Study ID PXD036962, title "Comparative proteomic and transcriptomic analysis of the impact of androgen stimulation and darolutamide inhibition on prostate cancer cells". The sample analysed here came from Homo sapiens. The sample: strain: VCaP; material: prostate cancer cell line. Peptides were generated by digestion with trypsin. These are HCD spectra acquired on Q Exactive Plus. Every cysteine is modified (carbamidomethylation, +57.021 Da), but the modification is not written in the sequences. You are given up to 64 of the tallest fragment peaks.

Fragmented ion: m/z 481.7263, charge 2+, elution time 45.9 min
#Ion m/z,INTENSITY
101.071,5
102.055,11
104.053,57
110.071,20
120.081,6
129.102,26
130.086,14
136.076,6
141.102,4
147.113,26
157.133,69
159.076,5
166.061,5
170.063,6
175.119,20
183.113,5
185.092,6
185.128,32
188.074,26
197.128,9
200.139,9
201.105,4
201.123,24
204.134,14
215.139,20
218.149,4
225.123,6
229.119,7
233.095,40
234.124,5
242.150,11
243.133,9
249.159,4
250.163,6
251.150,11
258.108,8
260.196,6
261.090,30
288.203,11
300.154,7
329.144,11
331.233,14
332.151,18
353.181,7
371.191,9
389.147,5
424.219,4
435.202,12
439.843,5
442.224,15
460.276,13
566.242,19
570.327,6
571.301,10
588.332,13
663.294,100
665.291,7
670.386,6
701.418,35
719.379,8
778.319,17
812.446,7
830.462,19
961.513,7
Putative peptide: ALDPMMER
ID confidence: firm, 99%
Mods: none; Formula: C39H67N11O13S2; Calculated mass: 961.4361 Da; Precursor mass error: +2.0 ppm; Share of listed intensity explained: 38%; Bonds covered: 5 of 7; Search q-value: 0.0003; Protein match: Serine/threonine-protein kinase 3 (STK3, Q13188); Neutral mass: 961.438 Da; Order not shown by the fragments: A1-L2, M6-E7
Ions assigned:
imm(E): 102.055
imm(M): 104.053
a2+: 157.133
y1+: 175.119
b2+: 185.128
b3+: 300.154
y5++: 332.151
y3+: 435.202
y4+: 566.242
y5+: 663.294
y6+: 778.319
Probably co-isolated: MEIQEAIK (2+, m/z 481.26): y1+ 147.113, y2+ 260.196, b2+ 261.090, y3+ 331.233, y4+ 460.276, y5+ 588.332, y6+ 701.418, y7+ 830.462